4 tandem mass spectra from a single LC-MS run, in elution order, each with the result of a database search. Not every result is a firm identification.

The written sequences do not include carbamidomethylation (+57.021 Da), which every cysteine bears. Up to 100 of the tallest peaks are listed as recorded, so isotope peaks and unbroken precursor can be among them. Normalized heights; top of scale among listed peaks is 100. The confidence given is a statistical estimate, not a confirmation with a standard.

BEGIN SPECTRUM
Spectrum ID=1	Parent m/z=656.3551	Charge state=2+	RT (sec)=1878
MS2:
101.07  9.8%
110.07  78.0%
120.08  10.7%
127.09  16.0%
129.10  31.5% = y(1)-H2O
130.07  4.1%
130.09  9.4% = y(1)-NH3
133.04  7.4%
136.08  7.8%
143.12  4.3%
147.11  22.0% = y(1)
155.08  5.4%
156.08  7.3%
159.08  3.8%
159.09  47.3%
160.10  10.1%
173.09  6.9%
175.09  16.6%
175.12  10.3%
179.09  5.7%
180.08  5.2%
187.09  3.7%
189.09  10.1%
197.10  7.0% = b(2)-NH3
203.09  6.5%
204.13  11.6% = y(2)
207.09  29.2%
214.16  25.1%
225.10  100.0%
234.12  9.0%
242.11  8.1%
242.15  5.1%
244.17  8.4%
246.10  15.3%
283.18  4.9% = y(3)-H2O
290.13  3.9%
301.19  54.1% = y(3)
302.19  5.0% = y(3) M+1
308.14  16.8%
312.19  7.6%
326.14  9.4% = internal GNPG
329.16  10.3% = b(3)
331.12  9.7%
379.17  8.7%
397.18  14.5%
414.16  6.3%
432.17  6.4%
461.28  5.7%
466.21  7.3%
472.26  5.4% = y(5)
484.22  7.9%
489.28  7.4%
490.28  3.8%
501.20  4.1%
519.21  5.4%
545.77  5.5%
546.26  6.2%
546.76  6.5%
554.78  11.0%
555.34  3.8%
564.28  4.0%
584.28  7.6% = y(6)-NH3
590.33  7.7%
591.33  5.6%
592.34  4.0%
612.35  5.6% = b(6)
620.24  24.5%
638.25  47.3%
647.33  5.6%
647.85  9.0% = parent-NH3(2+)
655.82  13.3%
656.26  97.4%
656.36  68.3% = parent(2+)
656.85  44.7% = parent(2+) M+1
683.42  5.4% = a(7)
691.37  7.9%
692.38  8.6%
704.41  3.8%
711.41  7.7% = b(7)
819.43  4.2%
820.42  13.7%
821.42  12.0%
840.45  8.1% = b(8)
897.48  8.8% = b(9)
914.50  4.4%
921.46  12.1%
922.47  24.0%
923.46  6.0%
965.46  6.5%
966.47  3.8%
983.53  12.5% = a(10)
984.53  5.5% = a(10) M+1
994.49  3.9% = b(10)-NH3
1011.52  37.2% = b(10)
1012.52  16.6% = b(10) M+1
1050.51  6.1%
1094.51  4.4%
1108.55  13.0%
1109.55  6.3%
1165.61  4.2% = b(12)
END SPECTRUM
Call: RGDIIGVQ[+0.9840]GNPGK
Estimated probability: 99%
Lower-ranked matches: n/a
Molecular formula: C55H94N18O19
Mass error: +1.1 ppm
Measured neutral mass: 1310.696 Da

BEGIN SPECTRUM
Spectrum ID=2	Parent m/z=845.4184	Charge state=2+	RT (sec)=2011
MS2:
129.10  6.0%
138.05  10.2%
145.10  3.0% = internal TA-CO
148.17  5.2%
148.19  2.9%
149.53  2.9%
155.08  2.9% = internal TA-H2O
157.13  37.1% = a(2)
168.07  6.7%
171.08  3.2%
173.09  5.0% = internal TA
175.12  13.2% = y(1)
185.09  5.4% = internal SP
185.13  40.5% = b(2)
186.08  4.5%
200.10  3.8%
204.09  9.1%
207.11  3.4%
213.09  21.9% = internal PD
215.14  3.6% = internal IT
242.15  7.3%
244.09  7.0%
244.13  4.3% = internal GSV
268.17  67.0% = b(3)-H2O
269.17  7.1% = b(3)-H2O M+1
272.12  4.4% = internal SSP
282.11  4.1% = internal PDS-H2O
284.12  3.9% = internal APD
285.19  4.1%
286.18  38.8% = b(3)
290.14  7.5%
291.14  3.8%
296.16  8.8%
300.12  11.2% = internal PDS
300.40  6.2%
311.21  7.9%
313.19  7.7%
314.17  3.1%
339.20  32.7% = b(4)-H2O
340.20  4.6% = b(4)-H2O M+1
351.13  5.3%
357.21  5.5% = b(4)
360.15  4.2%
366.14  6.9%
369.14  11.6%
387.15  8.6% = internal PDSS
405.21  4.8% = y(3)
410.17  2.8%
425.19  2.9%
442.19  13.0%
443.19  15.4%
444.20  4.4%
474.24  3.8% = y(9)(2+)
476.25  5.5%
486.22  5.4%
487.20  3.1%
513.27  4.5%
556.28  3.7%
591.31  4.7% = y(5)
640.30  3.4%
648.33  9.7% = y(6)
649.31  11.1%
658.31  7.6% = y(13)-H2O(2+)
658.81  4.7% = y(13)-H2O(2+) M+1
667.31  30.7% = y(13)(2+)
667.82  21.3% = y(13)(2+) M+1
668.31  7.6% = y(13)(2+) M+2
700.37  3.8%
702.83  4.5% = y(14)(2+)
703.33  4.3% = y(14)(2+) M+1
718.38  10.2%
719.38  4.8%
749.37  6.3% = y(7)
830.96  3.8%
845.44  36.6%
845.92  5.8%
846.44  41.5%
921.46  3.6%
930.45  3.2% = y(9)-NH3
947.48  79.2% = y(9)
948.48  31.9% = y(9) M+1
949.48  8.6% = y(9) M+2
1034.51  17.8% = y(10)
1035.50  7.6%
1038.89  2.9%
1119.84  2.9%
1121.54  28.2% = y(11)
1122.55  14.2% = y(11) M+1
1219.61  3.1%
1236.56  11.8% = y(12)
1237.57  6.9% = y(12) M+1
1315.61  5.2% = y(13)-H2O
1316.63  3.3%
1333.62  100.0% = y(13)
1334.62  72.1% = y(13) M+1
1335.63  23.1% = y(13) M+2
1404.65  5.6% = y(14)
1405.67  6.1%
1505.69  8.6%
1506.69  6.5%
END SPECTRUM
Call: AITAPDSSPTTGSVTER
Estimated probability: 99%
Lower-ranked matches: n/a
Molecular formula: C69H116N20O29
Mass error: +0.3 ppm
Measured neutral mass: 1688.822 Da
Termini: one end was not made by the enzyme

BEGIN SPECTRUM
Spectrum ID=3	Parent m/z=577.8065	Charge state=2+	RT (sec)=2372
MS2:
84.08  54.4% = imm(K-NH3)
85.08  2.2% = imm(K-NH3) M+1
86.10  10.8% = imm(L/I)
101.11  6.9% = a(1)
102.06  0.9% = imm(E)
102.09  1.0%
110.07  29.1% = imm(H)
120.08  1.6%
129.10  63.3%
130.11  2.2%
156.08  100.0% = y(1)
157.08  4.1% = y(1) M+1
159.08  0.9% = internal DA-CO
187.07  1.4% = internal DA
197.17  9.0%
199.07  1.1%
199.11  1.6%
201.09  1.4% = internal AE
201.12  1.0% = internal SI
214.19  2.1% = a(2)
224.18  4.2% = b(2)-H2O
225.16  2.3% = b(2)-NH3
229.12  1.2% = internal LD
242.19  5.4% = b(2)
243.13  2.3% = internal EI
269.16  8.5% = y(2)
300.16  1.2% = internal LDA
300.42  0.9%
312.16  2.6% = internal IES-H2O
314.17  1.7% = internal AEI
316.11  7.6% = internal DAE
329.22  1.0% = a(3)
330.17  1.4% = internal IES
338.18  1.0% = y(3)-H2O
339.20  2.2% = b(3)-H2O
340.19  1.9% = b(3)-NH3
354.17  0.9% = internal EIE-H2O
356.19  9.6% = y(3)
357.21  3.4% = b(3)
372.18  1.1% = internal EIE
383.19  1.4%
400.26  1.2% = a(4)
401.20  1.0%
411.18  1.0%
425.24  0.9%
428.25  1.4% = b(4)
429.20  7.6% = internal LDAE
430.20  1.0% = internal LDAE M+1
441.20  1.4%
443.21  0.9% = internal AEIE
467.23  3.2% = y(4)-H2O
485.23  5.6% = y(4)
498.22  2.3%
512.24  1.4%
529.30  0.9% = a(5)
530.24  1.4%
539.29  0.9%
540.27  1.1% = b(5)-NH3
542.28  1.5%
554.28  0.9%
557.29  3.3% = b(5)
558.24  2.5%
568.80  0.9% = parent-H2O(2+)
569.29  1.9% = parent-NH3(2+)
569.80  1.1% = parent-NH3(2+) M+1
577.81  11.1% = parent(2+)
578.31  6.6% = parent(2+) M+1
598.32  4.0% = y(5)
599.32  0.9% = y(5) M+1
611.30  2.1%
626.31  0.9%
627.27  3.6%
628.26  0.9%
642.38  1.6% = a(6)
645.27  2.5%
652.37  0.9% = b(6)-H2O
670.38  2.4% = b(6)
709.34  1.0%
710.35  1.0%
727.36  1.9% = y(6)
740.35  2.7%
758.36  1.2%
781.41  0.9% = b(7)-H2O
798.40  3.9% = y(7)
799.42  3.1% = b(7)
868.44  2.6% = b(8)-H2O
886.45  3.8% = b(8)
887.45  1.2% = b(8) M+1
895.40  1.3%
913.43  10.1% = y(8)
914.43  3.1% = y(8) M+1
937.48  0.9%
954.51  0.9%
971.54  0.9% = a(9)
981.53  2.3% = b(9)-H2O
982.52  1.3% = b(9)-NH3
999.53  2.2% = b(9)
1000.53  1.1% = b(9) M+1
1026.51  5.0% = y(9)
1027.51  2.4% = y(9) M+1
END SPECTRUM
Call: KLDAEIESIH
Estimated probability: 99%
Lower-ranked matches: n/a
Molecular formula: C50H83N13O18
Mass error: +0.5 ppm
Measured neutral mass: 1153.598 Da
Termini: one end was not made by the enzyme

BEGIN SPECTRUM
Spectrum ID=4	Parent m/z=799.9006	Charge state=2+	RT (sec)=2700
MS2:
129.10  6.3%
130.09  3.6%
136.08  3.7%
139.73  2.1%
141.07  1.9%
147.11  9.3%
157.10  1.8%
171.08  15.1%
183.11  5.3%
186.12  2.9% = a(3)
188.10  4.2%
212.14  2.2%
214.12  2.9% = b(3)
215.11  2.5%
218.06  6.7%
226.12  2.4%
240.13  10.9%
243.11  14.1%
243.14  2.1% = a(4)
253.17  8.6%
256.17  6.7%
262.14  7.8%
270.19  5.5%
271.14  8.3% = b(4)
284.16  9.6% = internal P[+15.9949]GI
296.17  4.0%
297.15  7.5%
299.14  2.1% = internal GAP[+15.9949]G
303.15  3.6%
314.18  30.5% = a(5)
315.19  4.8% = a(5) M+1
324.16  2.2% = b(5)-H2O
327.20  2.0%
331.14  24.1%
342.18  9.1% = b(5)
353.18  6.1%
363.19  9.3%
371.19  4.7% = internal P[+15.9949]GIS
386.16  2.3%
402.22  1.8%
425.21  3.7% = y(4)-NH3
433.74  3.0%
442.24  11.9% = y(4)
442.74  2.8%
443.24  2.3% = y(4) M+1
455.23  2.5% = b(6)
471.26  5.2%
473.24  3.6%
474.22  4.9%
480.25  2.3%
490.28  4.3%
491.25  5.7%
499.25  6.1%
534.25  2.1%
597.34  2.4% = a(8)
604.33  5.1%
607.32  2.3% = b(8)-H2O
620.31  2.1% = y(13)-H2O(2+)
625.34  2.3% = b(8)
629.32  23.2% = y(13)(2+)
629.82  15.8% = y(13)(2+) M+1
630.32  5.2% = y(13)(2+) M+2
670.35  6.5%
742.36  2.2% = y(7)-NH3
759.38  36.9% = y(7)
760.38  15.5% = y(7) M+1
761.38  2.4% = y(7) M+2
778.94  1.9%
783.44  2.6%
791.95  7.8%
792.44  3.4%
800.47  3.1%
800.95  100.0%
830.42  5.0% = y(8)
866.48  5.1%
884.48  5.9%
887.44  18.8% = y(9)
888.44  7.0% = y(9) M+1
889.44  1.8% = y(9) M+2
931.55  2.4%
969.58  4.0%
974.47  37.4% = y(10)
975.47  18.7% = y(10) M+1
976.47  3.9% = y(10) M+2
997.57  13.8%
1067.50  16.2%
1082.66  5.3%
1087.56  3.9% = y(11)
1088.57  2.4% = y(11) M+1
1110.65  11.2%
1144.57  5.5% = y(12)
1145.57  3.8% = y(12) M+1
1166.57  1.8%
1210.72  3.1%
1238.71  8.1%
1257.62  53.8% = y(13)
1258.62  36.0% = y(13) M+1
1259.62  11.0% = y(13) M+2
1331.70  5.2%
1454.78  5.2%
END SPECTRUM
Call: GGVGAP[+15.9949]GISGAP[+15.9949]GFP[+15.9949]GPR
Estimated probability: 70%
Lower-ranked matches: anything else [30%]
Measured neutral mass: 1597.787 Da

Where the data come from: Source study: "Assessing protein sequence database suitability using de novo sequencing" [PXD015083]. Conditions of this sample: organism: Leucoraja erinacea (little skate); material: ampullae of Lorenzini hydrogel; extract: tryptic digest, MCX solid phase extraction. Proteins were subjected to digestion with trypsin. Acquired with HCD fragmentation.